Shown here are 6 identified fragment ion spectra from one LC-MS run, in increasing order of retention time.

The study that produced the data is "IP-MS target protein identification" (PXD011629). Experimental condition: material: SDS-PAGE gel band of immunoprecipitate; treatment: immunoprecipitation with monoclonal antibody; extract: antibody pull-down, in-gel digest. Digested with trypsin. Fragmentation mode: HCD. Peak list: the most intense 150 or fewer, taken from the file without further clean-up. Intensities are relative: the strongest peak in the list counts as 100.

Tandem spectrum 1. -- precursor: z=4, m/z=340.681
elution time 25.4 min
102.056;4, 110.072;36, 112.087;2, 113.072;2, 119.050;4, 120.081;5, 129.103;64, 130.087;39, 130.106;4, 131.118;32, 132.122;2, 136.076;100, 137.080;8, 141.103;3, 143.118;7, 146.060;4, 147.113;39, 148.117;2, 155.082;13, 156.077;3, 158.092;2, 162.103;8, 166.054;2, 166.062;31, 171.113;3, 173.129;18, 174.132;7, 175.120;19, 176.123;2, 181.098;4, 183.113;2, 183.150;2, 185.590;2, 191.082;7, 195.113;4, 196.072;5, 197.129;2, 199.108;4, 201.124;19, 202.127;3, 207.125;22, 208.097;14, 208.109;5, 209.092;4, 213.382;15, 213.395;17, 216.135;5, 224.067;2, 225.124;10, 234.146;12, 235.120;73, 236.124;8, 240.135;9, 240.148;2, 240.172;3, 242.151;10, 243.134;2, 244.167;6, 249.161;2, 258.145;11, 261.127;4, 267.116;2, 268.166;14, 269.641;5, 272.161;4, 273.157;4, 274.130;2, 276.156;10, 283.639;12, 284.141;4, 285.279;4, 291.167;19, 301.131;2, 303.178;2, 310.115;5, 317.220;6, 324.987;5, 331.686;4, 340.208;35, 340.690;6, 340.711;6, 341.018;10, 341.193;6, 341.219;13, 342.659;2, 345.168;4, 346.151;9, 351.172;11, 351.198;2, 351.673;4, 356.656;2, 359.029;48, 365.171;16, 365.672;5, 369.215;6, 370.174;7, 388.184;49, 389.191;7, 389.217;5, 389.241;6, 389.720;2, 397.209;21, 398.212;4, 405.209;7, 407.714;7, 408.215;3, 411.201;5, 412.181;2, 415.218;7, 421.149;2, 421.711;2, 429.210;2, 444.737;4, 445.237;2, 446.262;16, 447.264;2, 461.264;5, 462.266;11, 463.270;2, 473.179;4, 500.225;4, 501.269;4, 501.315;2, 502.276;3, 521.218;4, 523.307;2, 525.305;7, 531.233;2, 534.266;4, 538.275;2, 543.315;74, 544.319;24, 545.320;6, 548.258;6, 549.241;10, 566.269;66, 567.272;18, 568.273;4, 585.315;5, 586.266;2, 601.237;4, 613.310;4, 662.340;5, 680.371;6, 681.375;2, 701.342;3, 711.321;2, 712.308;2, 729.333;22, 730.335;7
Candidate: KQGDHYILNGSK, probability 0.99
Order not fixed by the main ion series: K1-D4
Assigned peaks:
imm. H 110.072
b(2)-H2O^2+ 120.081
y(1)-H2O 129.103
y(1)-NH3 130.087
y(1)-H2O isotope 130.106
imm. Y 136.076
imm. Y isotope 137.080
y(1) 147.113
y(1) isotope 148.117
y(2)-H2O 216.135
y(2) 234.146
b(2)-NH3 240.135
y(3)-H2O 273.157
b(5)^2+ 283.639
b(5)^2+ isotope 284.141
y(3) 291.167
int. GDH 310.115
int. ILN 341.219
b(6)-NH3^2+ 356.656
b(6)^2+ 365.171
b(6)^2+ isotope 365.672
y(4)-NH3 388.184
y(4)-NH3 isotope 389.191
y(4) 405.209
b(4)-NH3 412.181
b(7)^2+ 421.711
b(4) 429.210
int. GDHY 473.179
y(5)-NH3 501.269
a(5) 538.275
b(5)-H2O 548.258
b(5)-NH3 549.241
b(5) 566.269
b(5) isotope 567.272
b(5) 2nd isotope 568.273
a(6) 701.342
b(6)-H2O 711.321
b(6)-NH3 712.308
b(6) 729.333
b(6) isotope 730.335
Likely interfering peptide: LQPHPGLEK/3 at m/z 340.19, with b(2) 242.151, y(2) 276.156, y(3) 389.241, y(4) 446.262, y(5) 543.315, y(6) 680.371

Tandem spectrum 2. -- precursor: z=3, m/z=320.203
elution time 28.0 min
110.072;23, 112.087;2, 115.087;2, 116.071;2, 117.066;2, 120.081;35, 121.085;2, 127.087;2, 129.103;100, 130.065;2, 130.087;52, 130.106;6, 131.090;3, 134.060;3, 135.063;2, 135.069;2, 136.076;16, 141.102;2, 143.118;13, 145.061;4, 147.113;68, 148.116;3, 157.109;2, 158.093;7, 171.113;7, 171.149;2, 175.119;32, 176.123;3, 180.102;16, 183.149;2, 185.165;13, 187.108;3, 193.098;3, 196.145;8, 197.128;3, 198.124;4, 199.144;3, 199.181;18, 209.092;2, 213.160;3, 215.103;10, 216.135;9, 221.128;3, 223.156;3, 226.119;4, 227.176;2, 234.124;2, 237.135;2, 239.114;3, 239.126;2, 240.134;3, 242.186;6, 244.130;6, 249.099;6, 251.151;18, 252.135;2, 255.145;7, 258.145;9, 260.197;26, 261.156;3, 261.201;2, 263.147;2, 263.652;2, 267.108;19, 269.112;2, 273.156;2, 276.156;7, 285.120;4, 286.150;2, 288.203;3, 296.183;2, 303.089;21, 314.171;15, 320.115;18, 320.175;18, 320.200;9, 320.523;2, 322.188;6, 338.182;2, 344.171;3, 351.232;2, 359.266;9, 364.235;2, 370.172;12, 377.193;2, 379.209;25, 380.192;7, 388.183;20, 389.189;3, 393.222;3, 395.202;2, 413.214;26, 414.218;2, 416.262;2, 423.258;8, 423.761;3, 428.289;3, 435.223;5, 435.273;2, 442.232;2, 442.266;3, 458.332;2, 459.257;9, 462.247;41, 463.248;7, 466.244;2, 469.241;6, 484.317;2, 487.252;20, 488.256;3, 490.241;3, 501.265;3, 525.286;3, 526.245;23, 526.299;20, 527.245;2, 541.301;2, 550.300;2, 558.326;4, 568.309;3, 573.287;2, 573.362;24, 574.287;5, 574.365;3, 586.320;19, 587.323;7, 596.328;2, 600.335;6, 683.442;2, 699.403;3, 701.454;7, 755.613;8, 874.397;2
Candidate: LGSKDVVIK, probability 0.99
Order not fixed by the main ion series: none
Assigned peaks:
y(1)-H2O 129.103
y(1)-NH3 130.087
y(1)-H2O isotope 130.106
y(1)-NH3 isotope 131.090
a(2) 143.118
y(1) 147.113
y(1) isotope 148.116
b(2) 171.113
b(3)-H2O 240.134
y(2)-H2O 242.186
int. GSK-H2O 255.145
b(3) 258.145
y(2) 260.197
y(2) isotope 261.201
int. GSK 273.156
int. DVV 314.171
precursor^3+ 320.200
y(6)^2+ 351.232
y(3) 359.266
int. GSKD 388.183
int. GSKD isotope 389.189
y(8)^2+ 423.258
y(8)^2+ isotope 423.761
int. KDVV 442.266
y(4) 458.332
b(5) 501.265
y(5) 573.362
y(5) isotope 574.365
b(6) 600.335
y(6)-H2O 683.442
b(7) 699.403
y(6) 701.454

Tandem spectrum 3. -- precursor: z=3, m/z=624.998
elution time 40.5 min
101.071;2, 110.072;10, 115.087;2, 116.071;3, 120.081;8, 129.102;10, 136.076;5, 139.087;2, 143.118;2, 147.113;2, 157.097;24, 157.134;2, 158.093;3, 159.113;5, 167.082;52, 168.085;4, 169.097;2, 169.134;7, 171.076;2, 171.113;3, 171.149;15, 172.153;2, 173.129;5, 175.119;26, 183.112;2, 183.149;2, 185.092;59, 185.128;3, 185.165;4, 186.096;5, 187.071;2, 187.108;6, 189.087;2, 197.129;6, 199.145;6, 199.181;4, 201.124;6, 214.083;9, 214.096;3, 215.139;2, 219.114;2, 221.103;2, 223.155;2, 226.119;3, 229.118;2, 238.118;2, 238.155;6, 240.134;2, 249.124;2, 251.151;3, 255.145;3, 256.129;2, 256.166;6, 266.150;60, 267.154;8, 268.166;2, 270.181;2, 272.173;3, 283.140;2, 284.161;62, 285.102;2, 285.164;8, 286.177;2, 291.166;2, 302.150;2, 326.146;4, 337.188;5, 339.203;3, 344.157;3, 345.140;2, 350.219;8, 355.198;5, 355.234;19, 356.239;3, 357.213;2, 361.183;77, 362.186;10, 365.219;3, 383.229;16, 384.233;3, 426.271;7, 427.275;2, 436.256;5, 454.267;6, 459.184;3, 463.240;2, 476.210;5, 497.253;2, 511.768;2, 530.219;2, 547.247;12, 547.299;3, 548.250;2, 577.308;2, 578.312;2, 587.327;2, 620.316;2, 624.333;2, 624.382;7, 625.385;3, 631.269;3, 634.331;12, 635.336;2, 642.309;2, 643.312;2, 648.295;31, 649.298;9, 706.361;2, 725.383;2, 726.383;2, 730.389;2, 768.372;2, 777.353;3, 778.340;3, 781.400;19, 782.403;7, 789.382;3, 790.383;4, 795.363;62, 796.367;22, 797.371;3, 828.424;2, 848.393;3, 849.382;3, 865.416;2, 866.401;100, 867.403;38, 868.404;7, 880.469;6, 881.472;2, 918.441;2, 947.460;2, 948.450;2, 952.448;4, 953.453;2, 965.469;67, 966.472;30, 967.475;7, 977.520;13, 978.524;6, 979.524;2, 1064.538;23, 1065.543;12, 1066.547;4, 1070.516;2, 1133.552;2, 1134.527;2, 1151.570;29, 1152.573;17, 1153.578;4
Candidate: VLHM(ox)VGDKPVFSFQPR, probability 0.90
Order not fixed by the main ion series: V1-H3, V5-D7, F13-Q14
Assigned peaks:
imm. Q 101.071
imm. H 110.072
imm. F 120.081
y(1)-NH3 158.093
y(1) 175.119
a(2) 185.165
y(2)-NH3 255.145
y(2) 272.173
b(3) 350.219
b(4) 497.253
y(4) 547.299
b(5)-H2O 578.312
y(5) 634.331
y(5) isotope 635.336
b(7) 768.372
y(6) 781.400
y(6) isotope 782.403
y(7) 880.469
y(7) isotope 881.472
y(8) 977.520
y(8) isotope 978.524
y(8) 2nd isotope 979.524

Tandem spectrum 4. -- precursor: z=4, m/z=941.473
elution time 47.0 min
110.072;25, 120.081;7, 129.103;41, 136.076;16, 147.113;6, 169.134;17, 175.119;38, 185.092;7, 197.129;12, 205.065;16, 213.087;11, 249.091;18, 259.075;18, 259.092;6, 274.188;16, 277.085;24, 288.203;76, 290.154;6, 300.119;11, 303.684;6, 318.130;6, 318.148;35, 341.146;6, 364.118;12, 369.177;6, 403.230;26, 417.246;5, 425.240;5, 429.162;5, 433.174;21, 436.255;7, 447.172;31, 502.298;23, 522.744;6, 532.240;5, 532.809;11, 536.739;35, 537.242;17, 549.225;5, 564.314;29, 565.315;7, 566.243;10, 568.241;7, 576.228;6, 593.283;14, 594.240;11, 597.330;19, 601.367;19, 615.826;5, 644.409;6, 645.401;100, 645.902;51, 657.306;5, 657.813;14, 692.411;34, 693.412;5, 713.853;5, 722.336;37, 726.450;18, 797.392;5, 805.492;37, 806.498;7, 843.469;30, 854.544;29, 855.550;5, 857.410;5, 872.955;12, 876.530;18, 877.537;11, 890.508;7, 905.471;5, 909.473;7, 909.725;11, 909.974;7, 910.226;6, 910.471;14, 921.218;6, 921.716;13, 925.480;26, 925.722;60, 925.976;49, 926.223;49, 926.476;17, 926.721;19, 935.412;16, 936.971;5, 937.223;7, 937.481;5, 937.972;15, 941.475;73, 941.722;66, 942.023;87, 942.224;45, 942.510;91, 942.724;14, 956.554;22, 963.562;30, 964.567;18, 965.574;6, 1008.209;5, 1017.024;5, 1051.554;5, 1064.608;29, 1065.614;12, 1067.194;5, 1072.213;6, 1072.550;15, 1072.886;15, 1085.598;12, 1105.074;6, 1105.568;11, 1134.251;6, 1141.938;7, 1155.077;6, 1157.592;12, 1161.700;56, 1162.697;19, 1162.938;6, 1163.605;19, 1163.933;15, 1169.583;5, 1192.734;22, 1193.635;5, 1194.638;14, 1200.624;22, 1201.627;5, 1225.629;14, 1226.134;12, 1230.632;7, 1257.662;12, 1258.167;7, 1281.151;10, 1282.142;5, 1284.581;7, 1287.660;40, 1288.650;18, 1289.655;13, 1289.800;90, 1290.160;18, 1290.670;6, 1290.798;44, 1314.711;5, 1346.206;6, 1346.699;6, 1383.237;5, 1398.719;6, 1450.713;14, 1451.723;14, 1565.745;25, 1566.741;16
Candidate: M(ox)ESGKEASVHIQLEGRPSILEM(ox)DETSALKFEIR, probability 0.99
Order not fixed by the main ion series: M1-E2, G4-K5, E6-V9, E14-D23
Assigned peaks:
imm. H 110.072
imm. F 120.081
y(1) 175.119
b(2)-CH4SO 213.087
a(2) 249.091
b(2)-H2O 259.075
b(2) 277.085
y(2) 288.203
b(3)-CH4SO 300.119
int. ETS 318.130
b(3) 364.118
y(3) 417.246
y(9)^2+ 532.809
b(10)^2+ 536.739
b(10)^2+ isotope 537.242
y(4) 564.314
y(4) isotope 565.315
b(11)^2+ 593.283
y(10)^2+ 597.330
b(12)^2+ 657.306
y(5) 692.411
y(5) isotope 693.412
b(13)^2+ 713.853
y(6) 805.492
y(6) isotope 806.498
b(23)^3+ 857.410
y(7) 876.530
y(7) isotope 877.537
b(9) 935.412
precursor-H2O^4+ 936.971
precursor-NH3^4+ 937.223
precursor-NH3^4+ isotope 937.481
precursor^4+ 941.475
precursor^4+ isotope 941.722
y(8) 963.562
y(8) isotope 964.567
y(8) 2nd isotope 965.574
y(9) 1064.608
y(9) isotope 1065.614
b(29)^3+ 1067.194
y(28)^3+ 1072.213
y(28)^3+ isotope 1072.550
y(28)^3+ 2nd isotope 1072.886
y(31)^3+ 1162.938
y(21)-CH4SO^2+ 1193.635
y(21)^2+ 1225.629
y(21)^2+ isotope 1226.134
y(22)-NH3^2+ 1281.151
y(23)^2+ 1346.206
y(23)^2+ isotope 1346.699

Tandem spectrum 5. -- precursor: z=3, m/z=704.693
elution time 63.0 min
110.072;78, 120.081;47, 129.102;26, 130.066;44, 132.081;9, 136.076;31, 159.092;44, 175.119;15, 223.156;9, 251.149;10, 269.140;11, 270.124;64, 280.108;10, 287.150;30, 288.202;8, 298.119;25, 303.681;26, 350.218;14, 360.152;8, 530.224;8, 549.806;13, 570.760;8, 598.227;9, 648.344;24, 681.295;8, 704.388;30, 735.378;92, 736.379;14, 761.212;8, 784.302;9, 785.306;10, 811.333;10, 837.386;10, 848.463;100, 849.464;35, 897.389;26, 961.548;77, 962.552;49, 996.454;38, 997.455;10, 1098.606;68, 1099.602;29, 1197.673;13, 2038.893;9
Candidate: QWADDWLVHLISPNVYR, probability 0.90
Order not fixed by the main ion series: Q1-L7, P13-Y16
Assigned peaks:
imm. H 110.072
imm. Y 136.076
imm. W 159.092
y(1) 175.119
int. HL-CO 223.156
int. HL 251.149
a(2) 287.150
b(2)-NH3 298.119
int. LVH 350.218
int. DDWL 530.224
y(9)^2+ 549.806
b(5)-H2O 598.227
y(5) 648.344
y(6) 735.378
y(6) isotope 736.379
b(6)-H2O 784.302
y(7) 848.463
y(7) isotope 849.464
b(7)-H2O 897.389
y(8) 961.548
y(8) isotope 962.552
b(8)-H2O 996.454
b(8)-H2O isotope 997.455
y(9) 1098.606
y(9) isotope 1099.602
y(10) 1197.673

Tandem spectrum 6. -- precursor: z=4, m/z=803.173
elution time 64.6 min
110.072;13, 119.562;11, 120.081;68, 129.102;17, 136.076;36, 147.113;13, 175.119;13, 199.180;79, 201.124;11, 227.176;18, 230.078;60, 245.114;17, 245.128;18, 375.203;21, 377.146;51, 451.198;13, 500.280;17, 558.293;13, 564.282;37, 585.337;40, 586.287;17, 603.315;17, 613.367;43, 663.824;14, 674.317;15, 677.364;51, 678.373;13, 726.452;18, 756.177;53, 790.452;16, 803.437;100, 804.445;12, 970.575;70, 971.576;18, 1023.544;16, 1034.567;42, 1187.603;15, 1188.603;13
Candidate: LLDNFIPGWLNHGM(ox)HTTVLPFILIEM(ox)R, probability 0.90
Order not fixed by the main ion series: D3-F5, I6-L19, P20-F21, E25-M26
Assigned peaks:
imm. H 110.072
imm. F 120.081
y(1) 175.119
a(2) 199.180
int. TV 201.124
b(2) 227.176
int. DN 230.078
int. PF 245.128
int. NFI 375.203
int. DNF 377.146
y(3) 451.198
y(4)-CH4SO 500.280
y(4) 564.282
b(5)-NH3 586.287
b(5) 603.315
y(5)-CH4SO 613.367
y(5) 677.364
y(5) isotope 678.373
y(6)-CH4SO 726.452
y(6) 790.452
y(8)-CH4SO 970.575
y(8)-CH4SO isotope 971.576
y(8) 1034.567